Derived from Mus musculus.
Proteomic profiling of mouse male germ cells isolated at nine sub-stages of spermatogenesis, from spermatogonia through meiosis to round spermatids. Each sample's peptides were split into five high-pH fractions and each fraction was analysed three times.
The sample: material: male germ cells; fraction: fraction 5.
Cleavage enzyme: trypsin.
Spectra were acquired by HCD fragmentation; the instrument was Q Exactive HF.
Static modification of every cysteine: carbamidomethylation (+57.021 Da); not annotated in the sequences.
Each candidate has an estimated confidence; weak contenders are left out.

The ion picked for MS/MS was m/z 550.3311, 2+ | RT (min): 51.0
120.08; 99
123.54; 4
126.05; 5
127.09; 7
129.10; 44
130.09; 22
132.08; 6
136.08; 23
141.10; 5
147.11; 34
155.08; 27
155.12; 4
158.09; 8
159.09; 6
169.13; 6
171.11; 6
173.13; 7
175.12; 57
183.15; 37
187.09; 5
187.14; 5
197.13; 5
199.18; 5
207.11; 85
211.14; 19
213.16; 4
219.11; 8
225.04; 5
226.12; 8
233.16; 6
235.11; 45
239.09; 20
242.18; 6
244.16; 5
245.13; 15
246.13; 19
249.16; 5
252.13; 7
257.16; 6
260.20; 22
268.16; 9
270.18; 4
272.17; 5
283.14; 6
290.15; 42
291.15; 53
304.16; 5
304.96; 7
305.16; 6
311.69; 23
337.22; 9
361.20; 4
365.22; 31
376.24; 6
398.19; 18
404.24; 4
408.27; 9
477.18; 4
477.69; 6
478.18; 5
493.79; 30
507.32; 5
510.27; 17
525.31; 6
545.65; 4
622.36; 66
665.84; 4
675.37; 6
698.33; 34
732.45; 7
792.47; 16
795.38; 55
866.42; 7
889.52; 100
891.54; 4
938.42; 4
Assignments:
m/z 158.09: y1-NH3+
m/z 175.12: y1+
m/z 183.15: a2+
m/z 211.14: b2+
m/z 252.13: internal PPG
m/z 268.16: internal PGI
m/z 272.17: y2+
m/z 311.69: y6++
m/z 337.22: a4+
m/z 365.22: b4+
m/z 493.79: y10++
m/z 525.31: y5+
m/z 622.36: y6+
m/z 792.47: y8+
m/z 889.52: y9+
Candidate sequences:
  IPPGIPPGVPR (99%)
PTMs: none; Elemental formula: C52H86N14O12; Calculated monoisotopic mass: 1098.6550 Da; Backbone bonds with an ion: 8 of 10; Protein: Dynamin-2 (Dnm2, Q3TCR7); Location: 838-848; Precursor neutral mass: 1098.648 Da
Likely co-fragmented peptide: SFAPGMSTFR/2 at m/z 550.76, with b2+ 235.11, y4+ 510.27, y6+ 698.33, y7+ 795.38, y8+ 866.42